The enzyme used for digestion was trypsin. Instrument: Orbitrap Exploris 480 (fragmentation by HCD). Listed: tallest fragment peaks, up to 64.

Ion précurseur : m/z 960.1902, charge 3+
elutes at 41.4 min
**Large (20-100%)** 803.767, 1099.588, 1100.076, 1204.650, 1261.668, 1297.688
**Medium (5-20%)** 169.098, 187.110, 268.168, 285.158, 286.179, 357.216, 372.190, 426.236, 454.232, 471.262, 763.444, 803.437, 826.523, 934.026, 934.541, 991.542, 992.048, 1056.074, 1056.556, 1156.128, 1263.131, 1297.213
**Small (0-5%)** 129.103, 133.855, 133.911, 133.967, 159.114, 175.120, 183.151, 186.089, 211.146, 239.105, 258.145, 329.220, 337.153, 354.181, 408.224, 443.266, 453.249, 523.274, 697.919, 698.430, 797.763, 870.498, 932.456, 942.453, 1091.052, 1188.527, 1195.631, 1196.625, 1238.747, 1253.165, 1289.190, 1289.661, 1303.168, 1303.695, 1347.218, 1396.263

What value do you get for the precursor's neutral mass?
The neutral mass is 2877.549 Da, from (m/z − 1.00728) × 3.

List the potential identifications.
VSVANPLSEDQNVMRPMLAPGLLATVR
ID confidence: very high, 99%

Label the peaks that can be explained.
y22^2	1204.650
y20^2	1099.588
y23^2	1261.668
b3-H2O	268.168
y24^2	1297.213
y19^2	1056.074
y17^2	934.026
y21^2	1156.128
y18^2 13C	992.048
y18^2	991.542
b4	357.216
b2	187.110
b5	471.262
internal SVAN	372.190
internal VAN	285.158
b5-NH3	454.232
y14^2	763.444
b3	286.179
b2-H2O	169.098
y8	826.523
internal SVA	258.145
y12	1238.747
y13^2	697.919
internal PL-CO	183.151
y22-H2O^2	1195.631
b5-H2O	453.249
y1	175.120
internal PL	211.146
internal AN	186.089
a2	159.114
y23-NH3^2	1253.165
b25^2	1303.168
a4	329.220
a5	443.266
y20-NH3^2	1091.052